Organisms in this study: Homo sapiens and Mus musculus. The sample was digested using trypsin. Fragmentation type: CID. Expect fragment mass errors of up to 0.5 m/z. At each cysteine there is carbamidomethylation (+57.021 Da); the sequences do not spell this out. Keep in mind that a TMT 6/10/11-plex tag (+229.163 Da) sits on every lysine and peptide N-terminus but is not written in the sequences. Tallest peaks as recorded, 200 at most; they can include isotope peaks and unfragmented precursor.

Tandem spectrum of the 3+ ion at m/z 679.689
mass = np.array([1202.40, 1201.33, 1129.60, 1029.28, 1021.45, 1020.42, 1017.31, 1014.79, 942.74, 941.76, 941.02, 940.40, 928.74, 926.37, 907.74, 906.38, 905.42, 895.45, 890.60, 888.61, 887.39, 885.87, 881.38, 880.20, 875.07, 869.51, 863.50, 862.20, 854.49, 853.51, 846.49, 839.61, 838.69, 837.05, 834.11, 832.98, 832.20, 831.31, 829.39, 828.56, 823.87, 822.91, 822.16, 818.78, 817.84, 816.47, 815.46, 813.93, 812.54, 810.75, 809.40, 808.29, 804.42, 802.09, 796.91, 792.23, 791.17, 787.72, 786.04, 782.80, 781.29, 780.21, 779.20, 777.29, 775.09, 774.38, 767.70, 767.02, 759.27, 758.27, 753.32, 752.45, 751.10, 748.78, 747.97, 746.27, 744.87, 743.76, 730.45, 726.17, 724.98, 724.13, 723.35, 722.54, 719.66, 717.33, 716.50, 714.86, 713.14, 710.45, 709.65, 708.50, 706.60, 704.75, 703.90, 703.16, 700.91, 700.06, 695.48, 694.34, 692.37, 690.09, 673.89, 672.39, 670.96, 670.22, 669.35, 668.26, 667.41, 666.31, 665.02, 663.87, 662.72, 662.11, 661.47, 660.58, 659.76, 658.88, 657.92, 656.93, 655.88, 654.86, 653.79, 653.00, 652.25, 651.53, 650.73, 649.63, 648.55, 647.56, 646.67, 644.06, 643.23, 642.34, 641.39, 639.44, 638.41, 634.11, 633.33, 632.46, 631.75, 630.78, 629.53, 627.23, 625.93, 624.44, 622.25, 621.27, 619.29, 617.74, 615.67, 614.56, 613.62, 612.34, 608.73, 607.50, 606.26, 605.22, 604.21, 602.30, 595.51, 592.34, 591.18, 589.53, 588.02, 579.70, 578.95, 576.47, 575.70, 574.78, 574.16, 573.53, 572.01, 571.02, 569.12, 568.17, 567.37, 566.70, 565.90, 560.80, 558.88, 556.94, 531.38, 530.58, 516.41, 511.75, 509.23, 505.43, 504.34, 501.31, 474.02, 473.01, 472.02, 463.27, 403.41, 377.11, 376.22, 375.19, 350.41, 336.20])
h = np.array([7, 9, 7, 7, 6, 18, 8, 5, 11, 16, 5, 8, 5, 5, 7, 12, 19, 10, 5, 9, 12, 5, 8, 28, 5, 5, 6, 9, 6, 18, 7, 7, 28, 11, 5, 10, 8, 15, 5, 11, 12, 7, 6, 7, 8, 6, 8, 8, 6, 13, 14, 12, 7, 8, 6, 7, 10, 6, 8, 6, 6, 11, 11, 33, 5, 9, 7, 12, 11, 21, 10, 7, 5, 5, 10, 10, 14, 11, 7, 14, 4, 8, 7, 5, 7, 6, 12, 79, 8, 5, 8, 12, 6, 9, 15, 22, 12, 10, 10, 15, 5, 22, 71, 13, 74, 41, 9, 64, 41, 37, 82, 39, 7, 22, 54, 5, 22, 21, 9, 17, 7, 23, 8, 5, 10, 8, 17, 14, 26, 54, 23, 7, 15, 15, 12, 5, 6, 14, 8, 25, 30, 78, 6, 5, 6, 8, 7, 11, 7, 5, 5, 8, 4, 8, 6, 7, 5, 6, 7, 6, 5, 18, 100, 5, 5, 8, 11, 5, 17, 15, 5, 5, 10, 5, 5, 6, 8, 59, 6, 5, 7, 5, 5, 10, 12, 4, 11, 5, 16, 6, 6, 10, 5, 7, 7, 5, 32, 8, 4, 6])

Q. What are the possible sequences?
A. MVGDFTHDQSVSQK, probability 0.99

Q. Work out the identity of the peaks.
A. y1 at 376.22 | y1 M+1 at 377.11 | y2 at 504.34 | y2 M+1 at 505.43 | b7^2 at 509.23 | b8^2 at 566.70 | y3 at 591.18 | y3 M+1 at 592.34 | b9^2 at 630.78 | y4 at 690.09 | y10^2 at 703.16 | b11-H2O^2 at 714.86 | y5 at 777.29 | b5 at 779.20 | b13^2 at 831.31 | y13^2 at 838.69 | b6 at 880.20 | b6 M+1 at 881.38 | y6 at 905.42 | y6 M+1 at 906.38 | b7 at 1017.31 | y7 at 1020.42 | y7 M+1 at 1021.45

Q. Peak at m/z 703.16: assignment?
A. The m/z 703.16 peak is y10^2, meaning the last 10 residues (FTHDQSVSQK), charge 2+.

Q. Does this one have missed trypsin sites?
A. No, none.

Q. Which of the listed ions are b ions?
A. b5, b6, b7, b8, b9 and b13.

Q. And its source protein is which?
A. MKIAA0225 protein (Nup205, Q6ZQG1, Mus musculus), residues 992 to 1005.